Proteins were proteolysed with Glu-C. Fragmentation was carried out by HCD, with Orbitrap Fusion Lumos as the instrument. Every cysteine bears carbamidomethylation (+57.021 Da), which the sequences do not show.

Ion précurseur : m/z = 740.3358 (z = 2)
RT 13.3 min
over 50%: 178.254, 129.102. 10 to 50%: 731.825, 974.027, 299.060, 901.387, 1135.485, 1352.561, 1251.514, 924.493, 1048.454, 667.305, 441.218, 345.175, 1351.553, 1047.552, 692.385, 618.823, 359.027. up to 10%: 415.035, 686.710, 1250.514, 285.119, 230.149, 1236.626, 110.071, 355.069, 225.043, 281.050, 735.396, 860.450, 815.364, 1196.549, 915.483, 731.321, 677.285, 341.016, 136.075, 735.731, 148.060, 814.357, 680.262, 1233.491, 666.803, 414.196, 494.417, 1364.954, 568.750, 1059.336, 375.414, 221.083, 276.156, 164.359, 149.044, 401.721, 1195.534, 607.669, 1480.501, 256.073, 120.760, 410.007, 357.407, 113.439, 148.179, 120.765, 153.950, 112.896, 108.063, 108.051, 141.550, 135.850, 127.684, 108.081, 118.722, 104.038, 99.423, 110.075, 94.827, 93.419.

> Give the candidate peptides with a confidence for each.
KTDSFSCNVRHE (high, 99%)

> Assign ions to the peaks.
  110.071 imm H
  148.060 y1
  230.149 b2
  285.119 y2
  345.175 b3
  414.196 b4-H2O
  441.218 y3
  666.803 b11^2
  731.321 prec-H2O^2
  731.825 prec-NH3^2
  814.357 y6
  901.387 y7
  1048.454 y8
  1135.485 y9
  1195.534 b10
  1233.491 y10-NH3
  1250.514 y10
  1351.553 y11
  1352.561 y11 13C

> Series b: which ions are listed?
b2, b3, b10 and b11.

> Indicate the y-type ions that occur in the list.
y1, y2, y3, y6, y7, y8, y9, y10 and y11.

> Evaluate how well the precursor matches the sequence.
theoretical_mz=740.3359; error=-0.1 ppm.

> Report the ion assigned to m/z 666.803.
m/z 666.803: b11^2, the first 11 residues (KTDSFSCNVRH), charge 2+.